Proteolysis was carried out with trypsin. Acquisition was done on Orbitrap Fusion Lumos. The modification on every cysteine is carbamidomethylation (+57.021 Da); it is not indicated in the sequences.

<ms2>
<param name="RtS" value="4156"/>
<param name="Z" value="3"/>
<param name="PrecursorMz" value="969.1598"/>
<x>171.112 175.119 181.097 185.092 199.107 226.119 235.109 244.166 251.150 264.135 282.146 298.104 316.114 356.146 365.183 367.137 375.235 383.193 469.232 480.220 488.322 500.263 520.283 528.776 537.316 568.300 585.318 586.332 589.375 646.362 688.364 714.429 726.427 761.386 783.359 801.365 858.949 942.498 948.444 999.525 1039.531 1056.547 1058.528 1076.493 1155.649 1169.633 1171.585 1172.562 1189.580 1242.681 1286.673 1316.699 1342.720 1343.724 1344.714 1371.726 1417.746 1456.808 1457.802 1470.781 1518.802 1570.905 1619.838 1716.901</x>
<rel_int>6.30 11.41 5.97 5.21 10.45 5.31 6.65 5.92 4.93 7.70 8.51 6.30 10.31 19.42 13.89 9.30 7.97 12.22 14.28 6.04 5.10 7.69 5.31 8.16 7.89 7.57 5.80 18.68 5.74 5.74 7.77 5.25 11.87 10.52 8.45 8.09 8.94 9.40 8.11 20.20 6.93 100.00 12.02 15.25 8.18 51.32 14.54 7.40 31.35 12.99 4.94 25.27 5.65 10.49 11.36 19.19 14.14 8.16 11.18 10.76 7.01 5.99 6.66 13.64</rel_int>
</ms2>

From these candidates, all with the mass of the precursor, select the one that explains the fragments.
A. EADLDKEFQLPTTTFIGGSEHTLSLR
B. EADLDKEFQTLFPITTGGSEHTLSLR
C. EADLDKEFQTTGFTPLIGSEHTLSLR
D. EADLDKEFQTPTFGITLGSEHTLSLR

A - EADLDKEFQLPTTTFIGGSEHTLSLR. Matched b and y ions stand at 23 for A, 15 for B, 12 for C and 12 for D.

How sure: high, 99%
Peak annotations:
- 175.119: y1
- 375.235: y3
- 488.322: y4
- 589.375: y5
- 726.427: y6
- 942.498: y8
- 999.525: y9
- 500.263: y9++
- 1056.547: y10
- 528.776: y10++
- 1169.633: y11
- 585.318: y11++
- 1316.699: y12
- 1417.746: y13
- 1518.802: y14
- 1619.838: y15
- 1716.901: y16
- 858.949: y16++
- 316.114: b3
- 801.365: b7
- 948.444: b8
- 1076.493: b9
- 1189.580: b10
- 1039.531: y10-NH3
- 1286.673: y23-H2O++
- 298.104: b3-H2O
- 783.359: b7-H2O
- 1172.562: b10-NH3
- 171.112: internal-IG
- 181.097: internal-PT-H2O
- 199.107: internal-PT